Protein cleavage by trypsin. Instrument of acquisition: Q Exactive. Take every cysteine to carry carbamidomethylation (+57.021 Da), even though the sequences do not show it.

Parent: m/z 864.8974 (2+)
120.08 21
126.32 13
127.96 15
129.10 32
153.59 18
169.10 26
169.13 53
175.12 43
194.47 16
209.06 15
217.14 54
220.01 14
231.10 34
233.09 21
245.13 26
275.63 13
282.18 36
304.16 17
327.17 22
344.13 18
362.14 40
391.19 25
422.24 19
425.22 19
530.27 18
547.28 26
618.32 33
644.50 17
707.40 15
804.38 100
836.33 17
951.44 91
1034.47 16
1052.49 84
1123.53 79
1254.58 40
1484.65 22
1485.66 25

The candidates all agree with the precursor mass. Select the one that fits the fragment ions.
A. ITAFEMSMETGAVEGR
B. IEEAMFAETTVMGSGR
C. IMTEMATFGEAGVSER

Answer: C
Matched b and y ions by option: 1 for A, 1 for B and 12 for C.

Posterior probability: 99%
Annotated peaks:
120.08 → imm F
175.12 → y1+
217.14 → a2+
231.10 → int TE
233.09 → int MT
245.13 → b2+
304.16 → y2+
362.14 → int MTE
391.19 → y3+
547.28 → y5+
618.32 → y6+
804.38 → y8+
951.44 → y9+
1052.49 → y10+
1123.53 → y11+
1254.58 → y12+
1484.65 → y14+
1485.66 → y14+ iso1